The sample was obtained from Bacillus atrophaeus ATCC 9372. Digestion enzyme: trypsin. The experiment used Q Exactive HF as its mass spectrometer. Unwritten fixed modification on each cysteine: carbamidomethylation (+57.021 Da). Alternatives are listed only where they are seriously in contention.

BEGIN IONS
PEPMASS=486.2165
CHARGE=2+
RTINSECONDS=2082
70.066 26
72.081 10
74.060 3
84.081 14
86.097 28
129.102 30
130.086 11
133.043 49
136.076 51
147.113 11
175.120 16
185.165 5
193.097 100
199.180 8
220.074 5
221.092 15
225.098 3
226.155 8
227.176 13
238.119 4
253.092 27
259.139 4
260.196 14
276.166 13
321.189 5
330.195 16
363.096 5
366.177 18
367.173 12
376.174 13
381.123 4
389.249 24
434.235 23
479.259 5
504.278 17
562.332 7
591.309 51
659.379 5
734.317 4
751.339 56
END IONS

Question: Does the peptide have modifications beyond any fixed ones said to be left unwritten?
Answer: No, none.

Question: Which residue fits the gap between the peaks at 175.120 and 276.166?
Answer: A gap of 101.046 fits threonine (T), residue mass 101.048.

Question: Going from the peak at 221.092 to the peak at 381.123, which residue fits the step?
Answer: Subtraction gives 160.031, which matches the residue mass of cysteine (C) with carbamidomethylation (160.031).

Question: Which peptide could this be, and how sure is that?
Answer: GYCSDITR, probability 99%

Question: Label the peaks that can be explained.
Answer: imm. T 74.060; imm. L/I 86.097; imm. C(cam) 133.043; imm. Y 136.076; y1 175.120; a2 193.097; b2 221.092; y2-NH3 259.139; y2 276.166; CSD internal 363.096; y6(2+) 376.174; b3 381.123; y3 389.249; y4 504.278; y5 591.309; y6-NH3 734.317; y6 751.339

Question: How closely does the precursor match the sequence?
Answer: The mass error is +0.6 ppm, as the calculated m/z is 486.2162.

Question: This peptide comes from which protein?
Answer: Xaa-Pro dipeptidase (BATR1942_04690, A0ABM5LVU1), residues 229 to 236 (other genes whose proteins hold it: 1).

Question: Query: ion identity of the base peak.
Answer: Ion: a2. m/z: 193.097. Corresponds to the first 2 residues (GY), charge 1+, minus CO.